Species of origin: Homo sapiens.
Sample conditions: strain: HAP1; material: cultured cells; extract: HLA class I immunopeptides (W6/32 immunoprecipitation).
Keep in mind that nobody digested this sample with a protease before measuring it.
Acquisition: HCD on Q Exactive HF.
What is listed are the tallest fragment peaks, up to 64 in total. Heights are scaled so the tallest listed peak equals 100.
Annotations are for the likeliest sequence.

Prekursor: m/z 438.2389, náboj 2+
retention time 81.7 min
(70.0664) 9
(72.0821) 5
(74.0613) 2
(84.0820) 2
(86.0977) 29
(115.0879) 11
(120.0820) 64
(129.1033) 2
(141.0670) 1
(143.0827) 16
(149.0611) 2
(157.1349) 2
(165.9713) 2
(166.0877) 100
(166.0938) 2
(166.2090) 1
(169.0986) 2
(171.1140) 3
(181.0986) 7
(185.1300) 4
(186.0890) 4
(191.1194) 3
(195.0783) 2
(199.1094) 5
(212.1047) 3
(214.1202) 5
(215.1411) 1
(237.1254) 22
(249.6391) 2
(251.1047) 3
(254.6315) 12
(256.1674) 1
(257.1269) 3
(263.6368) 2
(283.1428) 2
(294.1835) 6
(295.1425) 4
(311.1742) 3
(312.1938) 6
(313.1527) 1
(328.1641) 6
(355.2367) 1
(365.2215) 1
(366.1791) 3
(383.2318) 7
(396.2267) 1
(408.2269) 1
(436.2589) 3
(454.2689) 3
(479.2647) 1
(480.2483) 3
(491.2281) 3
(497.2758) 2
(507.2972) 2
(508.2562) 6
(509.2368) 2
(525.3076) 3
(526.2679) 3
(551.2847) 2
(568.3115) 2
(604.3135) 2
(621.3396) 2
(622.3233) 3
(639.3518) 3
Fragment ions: 70.0664 (P immonium), 74.0613 (T immonium), 86.0977 (L/I immonium), 115.0879 (a2), 120.0820 (F immonium), 143.0827 (b2), 157.1349 (int(LA-CO)), 166.0877 (y1), 171.1140 (int(PT-CO)), 181.0986 (int(PT-H2O)), 185.1300 (int(LA)), 186.0890 (int(AN)), 199.1094 (int(PT)), 212.1047 (int(NP)), 214.1202 (b3), 215.1411 (int(TL)), 237.1254 (y2), 257.1269 (int(AAN)), 283.1428 (int(ANP)), 294.1835 (int(PTL-H2O)), 295.1425 (int(NPT-H2O)), 312.1938 (int(PTL)), 313.1527 (int(NPT)), 328.1641 (b4), 383.2318 (int(PTLA)), 508.2562 (b6-H2O), 509.2368 (b6-NH3), 526.2679 (b6), 621.3396 (b7-H2O), 622.3233 (b7-NH3), 639.3518 (b7)
Peptide matches:
1. AAANPTLAF, 99%
Elemental formula: C40H62N10O12
Monoisotopic mass: 874.4549 Da
Precursor error: +9.6 ppm
Explained intensity: 80%
Protein match: Pumilio homolog 2 (PUM2, Q8TB72)
Neutral mass: 874.463 Da